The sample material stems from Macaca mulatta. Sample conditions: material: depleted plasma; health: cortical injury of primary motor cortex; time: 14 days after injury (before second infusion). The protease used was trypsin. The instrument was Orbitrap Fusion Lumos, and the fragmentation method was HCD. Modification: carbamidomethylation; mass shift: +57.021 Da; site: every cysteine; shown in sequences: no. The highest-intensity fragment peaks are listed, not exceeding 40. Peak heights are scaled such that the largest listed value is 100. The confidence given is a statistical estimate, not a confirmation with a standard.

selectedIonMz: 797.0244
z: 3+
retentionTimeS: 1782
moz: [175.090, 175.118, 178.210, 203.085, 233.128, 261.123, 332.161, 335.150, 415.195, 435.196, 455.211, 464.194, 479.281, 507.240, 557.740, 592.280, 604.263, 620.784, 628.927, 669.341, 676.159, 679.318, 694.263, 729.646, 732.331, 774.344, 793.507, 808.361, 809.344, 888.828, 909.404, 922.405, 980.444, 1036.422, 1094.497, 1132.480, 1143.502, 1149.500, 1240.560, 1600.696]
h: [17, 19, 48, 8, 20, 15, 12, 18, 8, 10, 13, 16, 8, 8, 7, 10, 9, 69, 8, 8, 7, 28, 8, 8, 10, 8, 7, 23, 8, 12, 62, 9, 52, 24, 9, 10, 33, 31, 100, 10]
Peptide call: MATNQKDCSLPYATESKECR (99%)
PTMs: only the fixed ones
Theoretical neutral mass: 2388.0508 Da
Precursor mass error: +0.2 ppm
Share of listed intensity explained: 78%
Cleavages seen: 14 of 19
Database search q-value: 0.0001
Species: Macaca mulatta
Neutral mass: 2388.051 Da
Labelled peaks: [(175.090, "a2"), (175.118, "y1"), (203.085, "b2"), (233.128, "PY-CO internal"), (261.123, "PY internal"), (332.161, "PYA internal"), (335.150, "y2"), (415.195, "ATNQ internal"), (455.211, "y7²⁺"), (464.194, "y3"), (592.280, "y4"), (620.784, "y10²⁺"), (679.318, "y5"), (732.331, "b13-NH3²⁺"), (808.361, "y6"), (909.404, "y7"), (922.405, "y15²⁺"), (980.444, "y8"), (1036.422, "b9"), (1132.480, "b10-NH3"), (1143.502, "y9"), (1149.500, "b10"), (1240.560, "y10"), (1600.696, "y13")]